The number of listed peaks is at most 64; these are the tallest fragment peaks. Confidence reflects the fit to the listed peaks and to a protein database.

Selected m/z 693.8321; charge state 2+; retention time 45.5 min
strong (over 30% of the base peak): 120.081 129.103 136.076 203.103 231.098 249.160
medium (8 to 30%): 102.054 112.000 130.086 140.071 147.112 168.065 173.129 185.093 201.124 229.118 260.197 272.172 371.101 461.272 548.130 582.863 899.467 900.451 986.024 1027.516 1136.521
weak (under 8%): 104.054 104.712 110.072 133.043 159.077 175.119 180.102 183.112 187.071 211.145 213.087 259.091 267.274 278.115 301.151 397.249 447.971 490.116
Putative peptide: TEEGAGSFFSNIK
Conf.: confident, 99%
Chemical formula: C61H91N15O22; Theoretical neutral mass: 1385.6463 Da; Share of listed intensity explained: 51%; Cleavages seen: 6 of 12; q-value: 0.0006; Measured neutral mass: 1385.650 Da
Annotated peaks:
102.054  imm(E)
120.081  imm(F)
129.103  y1-H2O
130.086  y1-NH3
147.112  y1
159.077  internal-EG-CO
187.071  internal-EG
203.103  a2
213.087  b2-H2O
231.098  b2
259.091  internal-EE
260.197  y2
461.272  y4
899.467  y8
1027.516  y10

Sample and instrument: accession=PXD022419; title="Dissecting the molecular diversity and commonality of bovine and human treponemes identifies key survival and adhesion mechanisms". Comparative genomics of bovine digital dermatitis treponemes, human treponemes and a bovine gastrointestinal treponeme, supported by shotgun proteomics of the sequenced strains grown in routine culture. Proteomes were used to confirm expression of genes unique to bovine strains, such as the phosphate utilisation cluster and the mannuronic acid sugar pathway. The sample: organism: Treponema pedis; material: cell pellet. The protein sample was treated with trypsin for digestion. Data were collected on Q Exactive.